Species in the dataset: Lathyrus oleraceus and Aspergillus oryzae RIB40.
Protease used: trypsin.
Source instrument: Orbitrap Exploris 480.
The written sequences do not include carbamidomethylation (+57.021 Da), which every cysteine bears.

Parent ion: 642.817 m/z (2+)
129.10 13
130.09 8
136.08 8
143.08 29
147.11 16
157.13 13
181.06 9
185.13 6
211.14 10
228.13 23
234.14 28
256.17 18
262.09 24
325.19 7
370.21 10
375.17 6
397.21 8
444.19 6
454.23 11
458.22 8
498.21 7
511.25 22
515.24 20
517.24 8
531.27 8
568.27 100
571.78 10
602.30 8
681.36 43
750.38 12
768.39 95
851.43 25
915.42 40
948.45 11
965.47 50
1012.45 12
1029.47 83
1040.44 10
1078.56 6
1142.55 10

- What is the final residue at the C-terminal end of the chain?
  K (lysine).

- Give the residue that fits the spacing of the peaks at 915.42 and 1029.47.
  The gap is 114.05, which matches asparagine (N), residue mass 114.04.

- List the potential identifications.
  - AAINM(ox)SLGGGYSK	0.99

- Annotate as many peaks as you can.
  147.11 → y1
234.14 → y2
397.21 → y3
454.23 → y4
511.25 → y5
568.27 → y6
681.36 → y7
768.39 → y8
915.42 → y9
458.22 → y9++
1029.47 → y10
515.24 → y10++
1142.55 → y11
571.78 → y11++
143.08 → b2
256.17 → b3
370.21 → b4
517.24 → b5
129.10 → y1-H2O
130.09 → y1-NH3
750.38 → y8-H2O
851.43 → y9-CH4SO
965.47 → y10-CH4SO
1012.45 → y10-NH3
1078.56 → y11-CH4SO
157.13 → internal AI-CO
185.13 → internal AI
228.13 → internal IN
262.09 → internal NM(ox)
375.17 → internal INM(ox)
136.08 → Imm-Y

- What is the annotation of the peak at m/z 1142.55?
  That's y11 at m/z 1142.55, in other words the last 11 residues (INMSLGGGYSK), charge 1+.

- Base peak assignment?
  m/z 568.27 represents y6, namely the last 6 residues (GGGYSK), charge 1+.

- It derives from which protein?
  Alkaline protease 1 (alp1, P12547, Aspergillus oryzae), residues 250 to 262.